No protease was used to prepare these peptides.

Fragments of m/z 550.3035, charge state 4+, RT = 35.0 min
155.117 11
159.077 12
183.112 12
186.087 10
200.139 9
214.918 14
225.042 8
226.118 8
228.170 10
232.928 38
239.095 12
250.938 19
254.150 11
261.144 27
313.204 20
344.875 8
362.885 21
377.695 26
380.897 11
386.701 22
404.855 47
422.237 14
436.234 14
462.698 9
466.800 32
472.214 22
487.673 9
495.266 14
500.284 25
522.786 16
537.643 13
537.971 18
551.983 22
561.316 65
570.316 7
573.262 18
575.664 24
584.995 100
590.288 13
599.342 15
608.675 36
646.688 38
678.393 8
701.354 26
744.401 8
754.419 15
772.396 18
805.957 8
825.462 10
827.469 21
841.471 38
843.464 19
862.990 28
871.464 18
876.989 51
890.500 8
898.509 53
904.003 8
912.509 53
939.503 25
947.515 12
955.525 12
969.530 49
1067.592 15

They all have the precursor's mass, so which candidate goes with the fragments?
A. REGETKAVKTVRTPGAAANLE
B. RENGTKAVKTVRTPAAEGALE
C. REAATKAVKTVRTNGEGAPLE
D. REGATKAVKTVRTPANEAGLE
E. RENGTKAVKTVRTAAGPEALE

Selected: A, REGETKAVKTVRTPGAAANLE. b and y ion matches: 20 for A, 3 for B, 4 for C, 3 for D and 3 for E.

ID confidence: confident, 99%
Assignments: 261.144 [y2] | 472.214 [b4] | 573.262 [b5] | 701.354 [b6] | 772.396 [b7] | 386.701 [b7^2+] | 871.464 [b8] | 436.234 [b8^2+] | 500.284 [b9^2+] | 678.393 [b12^2+] | 805.957 [b15^2+] | 537.643 [b15^3+] | 841.471 [b16^2+] | 561.316 [b16^3+] | 876.989 [b17^2+] | 584.995 [b17^3+] | 912.509 [b18^2+] | 608.675 [b18^3+] | 969.530 [b19^2+] | 646.688 [b19^3+] | 377.695 [b7-18^2+] | 904.003 [b18-17^2+] | 744.401 [a7] | 843.464 [a8] | 186.087 [AN internal] | 200.139 [KA internal] | 226.118 [PGA internal] | 228.170 [VK internal]